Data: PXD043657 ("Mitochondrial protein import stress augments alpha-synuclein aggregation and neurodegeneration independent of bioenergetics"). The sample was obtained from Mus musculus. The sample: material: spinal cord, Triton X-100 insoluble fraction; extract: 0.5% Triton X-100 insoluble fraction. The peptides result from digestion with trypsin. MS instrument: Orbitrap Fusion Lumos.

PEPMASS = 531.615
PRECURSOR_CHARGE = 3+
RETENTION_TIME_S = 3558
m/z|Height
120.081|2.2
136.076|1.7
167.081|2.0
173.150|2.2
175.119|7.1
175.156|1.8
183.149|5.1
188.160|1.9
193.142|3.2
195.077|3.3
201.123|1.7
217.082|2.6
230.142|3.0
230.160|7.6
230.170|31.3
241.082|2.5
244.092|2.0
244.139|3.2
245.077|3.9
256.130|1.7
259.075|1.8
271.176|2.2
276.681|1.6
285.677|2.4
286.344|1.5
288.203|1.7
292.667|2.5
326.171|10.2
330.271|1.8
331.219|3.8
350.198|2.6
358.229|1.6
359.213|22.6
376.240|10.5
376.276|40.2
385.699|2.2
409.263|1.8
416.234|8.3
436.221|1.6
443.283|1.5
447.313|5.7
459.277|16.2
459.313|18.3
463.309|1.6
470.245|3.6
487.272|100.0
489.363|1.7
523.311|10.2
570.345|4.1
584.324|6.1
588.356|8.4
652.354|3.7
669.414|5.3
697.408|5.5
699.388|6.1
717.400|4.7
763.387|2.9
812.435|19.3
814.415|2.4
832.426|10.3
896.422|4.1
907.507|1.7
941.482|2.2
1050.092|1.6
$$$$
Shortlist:
1. (tmt)-EQPLDEEM(ox)K(tmt) - secure, 99%
Chemical formula: C62[13C]8H115N13[15N]2O24S
Theoretical neutral mass: 1591.8169 Da
Matched intensity: 73%
Taxon: Mus musculus
Order not shown by the fragments: none
Ion assignments: 217.082 = int. DE-CO; 230.170 = intact tag; 245.077 = int. DE; 326.171 = int. PLD; 331.219 = a(1); 359.213 = b(1); 376.276 = y(1); 459.277 = a(2); 459.313 = y(2)-CH4SO; 470.245 = b(2)-NH3; 487.272 = b(2); 523.311 = y(2); 584.324 = b(3); 588.356 = y(3)-CH4SO; 652.354 = y(3); 669.414 = a(4); 697.408 = b(4); 717.400 = y(4)-CH4SO; 763.387 = y(4)-H2O; 812.435 = b(5); 832.426 = y(5)-CH4SO; 896.422 = y(5); 941.482 = b(6)